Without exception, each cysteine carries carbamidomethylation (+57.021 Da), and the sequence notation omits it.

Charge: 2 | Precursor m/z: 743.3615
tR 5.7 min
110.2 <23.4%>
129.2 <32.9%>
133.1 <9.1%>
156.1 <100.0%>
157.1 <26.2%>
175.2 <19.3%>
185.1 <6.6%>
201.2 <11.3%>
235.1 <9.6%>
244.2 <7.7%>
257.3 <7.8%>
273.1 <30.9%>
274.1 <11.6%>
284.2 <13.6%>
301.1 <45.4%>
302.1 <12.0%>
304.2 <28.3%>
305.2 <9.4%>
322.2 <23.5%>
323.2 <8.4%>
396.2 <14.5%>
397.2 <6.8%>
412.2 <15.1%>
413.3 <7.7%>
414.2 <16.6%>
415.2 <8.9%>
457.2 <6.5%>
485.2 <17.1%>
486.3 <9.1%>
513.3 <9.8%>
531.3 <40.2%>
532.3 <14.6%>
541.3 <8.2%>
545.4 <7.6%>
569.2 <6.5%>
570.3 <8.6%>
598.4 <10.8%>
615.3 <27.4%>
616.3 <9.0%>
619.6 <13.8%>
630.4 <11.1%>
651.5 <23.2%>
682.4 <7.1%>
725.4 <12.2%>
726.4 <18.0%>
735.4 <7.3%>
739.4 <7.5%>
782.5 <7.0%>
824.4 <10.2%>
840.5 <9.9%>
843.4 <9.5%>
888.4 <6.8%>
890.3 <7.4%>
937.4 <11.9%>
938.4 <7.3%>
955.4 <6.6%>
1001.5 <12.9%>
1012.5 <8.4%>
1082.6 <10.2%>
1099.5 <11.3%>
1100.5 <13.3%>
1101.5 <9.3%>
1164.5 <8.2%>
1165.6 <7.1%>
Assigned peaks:
156.1	y1
304.2	b3-H2O
322.2	b3
110.2	imm(H)
651.5	y10²⁺
485.2	b4
412.2	y3
284.2	y2
1001.5	y8
598.4	b5
570.3	a5
1164.5	y9
1165.6	y9+i
888.4	y7
185.1	b2
457.2	a4
Possible identities:
* SPHYIVM[+15.9949]N[+0.9840]DKKH (fairly confident)
Modified residues: oxidation on M7 and deamidation on N8
Theoretical neutral mass: 1484.7082 Da
Mass error: +0.2 ppm
Backbone bonds with an ion: 7 of 11
From protein: Glutamate/gamma-aminobutyrate antiporter (gadC, P58229)
Location: 500-511
Protein's organism: Escherichia coli
Measured neutral mass: 1484.708 Da

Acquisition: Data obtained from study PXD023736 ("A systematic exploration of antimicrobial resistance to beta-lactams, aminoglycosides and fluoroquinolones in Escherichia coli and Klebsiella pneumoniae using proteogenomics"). The sample originates from Escherichia coli. Conditions of this sample: material: cell pellet; medium: Mueller-Hinton II broth; time: overnight culture. Enzyme used for proteolysis: trypsin. Which instrument and fragmentation? Orbitrap Fusion Lumos and HCD. Fragment tolerance: 0.5 m/z.